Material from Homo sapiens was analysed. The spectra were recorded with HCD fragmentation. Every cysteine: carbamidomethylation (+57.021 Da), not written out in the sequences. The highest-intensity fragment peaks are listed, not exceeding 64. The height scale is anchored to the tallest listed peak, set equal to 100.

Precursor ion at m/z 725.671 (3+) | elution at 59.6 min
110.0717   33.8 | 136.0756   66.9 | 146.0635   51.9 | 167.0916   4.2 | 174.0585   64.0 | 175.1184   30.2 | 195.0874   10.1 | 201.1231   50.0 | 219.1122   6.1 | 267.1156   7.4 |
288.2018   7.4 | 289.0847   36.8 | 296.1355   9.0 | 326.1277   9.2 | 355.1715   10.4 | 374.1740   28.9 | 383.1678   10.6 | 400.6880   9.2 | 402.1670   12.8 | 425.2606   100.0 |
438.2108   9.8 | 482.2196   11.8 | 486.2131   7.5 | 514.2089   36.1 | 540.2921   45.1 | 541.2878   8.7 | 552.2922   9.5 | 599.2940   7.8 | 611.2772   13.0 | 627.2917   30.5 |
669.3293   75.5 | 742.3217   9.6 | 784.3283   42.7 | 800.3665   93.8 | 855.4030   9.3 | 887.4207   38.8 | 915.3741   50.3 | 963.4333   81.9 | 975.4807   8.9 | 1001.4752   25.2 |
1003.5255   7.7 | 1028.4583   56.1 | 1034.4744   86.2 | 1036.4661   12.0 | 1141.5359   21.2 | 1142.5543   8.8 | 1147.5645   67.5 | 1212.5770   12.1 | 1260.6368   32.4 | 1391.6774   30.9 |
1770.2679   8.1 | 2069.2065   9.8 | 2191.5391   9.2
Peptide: [Acetyl]-MDISTGHMILAYMEDHLR
Estimated confidence: 0.99
Formula: C93H147N25O29S3
Calculated monoisotopic mass: 2173.9959 Da
Intensity explained: 81%
Observed mass: 2173.991 Da
Order not shown by the fragments: S4-H7
Marked peaks: 425.2606 y3, 800.3665 y6, 1034.4744 y8, 963.4333 y7, 669.3293 y5, 136.0756 imm. Y, 174.0585 b1, 1028.4583 b9, 146.0635 a1, 915.3741 b8, 201.1231 int IS, 540.2921 y4, 784.3283 b7, 887.4207 y15(2+), 289.0847 b2, 110.0717 imm. H, 1260.6368 y10, 1391.6774 y11, 175.1184 y1, 374.1740 a3, 1001.4752 y17(2+), 1141.5359 b10, 402.1670 b3, 1212.5770 b11, 482.2196 y7(2+), 383.1678 int STGH, 195.0874 int GH, 326.1277 int GHM, 400.6880 y6(2+), 296.1355 int TGH, 288.2018 y2, 167.0916 int GH-28